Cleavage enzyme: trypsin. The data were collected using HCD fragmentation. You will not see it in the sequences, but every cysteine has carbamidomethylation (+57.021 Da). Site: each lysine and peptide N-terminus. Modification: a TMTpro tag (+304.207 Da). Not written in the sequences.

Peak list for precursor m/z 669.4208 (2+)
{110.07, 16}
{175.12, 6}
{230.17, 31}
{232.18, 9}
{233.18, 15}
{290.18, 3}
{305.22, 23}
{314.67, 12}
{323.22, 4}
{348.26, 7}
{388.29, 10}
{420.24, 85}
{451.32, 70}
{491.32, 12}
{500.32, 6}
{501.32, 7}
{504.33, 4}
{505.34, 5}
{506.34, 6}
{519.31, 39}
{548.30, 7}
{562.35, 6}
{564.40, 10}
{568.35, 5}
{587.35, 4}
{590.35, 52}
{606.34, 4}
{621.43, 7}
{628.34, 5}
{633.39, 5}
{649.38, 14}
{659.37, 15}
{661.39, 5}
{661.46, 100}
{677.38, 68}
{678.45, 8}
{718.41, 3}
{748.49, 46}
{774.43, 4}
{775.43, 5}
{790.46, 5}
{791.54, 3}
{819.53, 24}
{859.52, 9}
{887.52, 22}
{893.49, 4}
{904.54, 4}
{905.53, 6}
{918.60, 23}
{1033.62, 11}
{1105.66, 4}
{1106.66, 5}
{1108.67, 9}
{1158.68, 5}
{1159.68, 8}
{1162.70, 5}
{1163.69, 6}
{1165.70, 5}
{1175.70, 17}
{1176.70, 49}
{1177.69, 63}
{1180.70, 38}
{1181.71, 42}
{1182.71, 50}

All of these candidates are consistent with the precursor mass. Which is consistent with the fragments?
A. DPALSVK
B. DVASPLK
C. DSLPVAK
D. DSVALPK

B = DVASPLK.

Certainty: 99%
Explained peaks: y1 at 451.32, y2 at 564.40, y3 at 661.46, y4 at 748.49, y5 at 819.53, y6 at 918.60, b1 at 420.24, b2 at 519.31, b3 at 590.35, b4 at 677.38, b5 at 774.43, b6 at 887.52, b4-H2O at 659.37, a2 at 491.32, a3 at 562.35, a4 at 649.38, a6 at 859.52, whole tag at 305.22